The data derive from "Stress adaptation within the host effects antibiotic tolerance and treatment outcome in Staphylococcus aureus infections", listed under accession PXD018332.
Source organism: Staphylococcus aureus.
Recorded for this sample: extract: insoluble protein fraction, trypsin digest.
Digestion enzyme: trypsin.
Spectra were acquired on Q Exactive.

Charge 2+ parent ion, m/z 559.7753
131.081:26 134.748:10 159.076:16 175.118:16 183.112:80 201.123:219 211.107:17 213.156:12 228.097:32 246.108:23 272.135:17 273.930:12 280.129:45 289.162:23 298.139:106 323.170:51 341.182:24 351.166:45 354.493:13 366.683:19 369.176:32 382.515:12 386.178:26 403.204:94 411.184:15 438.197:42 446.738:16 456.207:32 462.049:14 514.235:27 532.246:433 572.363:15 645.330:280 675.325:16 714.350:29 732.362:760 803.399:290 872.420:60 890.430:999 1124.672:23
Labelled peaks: 175.118 = y1 | 289.162 = y2 | 403.204 = y3 | 532.246 = y4 | 645.330 = y5 | 323.170 = y5^2 | 732.362 = y6 | 366.683 = y6^2 | 803.399 = y7 | 890.430 = y8 | 272.135 = y2-NH3 | 386.178 = y3-NH3 | 514.235 = y4-H2O | 714.350 = y6-H2O | 872.420 = y8-H2O | 211.107 = b2-H2O | 298.139 = b3-H2O | 369.176 = b4-H2O | 456.207 = b5-H2O | 201.123 = a2 | 131.081 = SA-CO internal | 159.076 = SA internal | 228.097 = SAS-H2O internal | 246.108 = SAS internal
ID: EVSASIENNR
Conf.: 99%
Monoisotopic mass: 1117.5364 Da | Precursor mass error: -0.3 ppm | Backbone bonds with an ion: 8 of 9 | Taxon: Staphylococcus aureus | Measured neutral mass: 1117.536 Da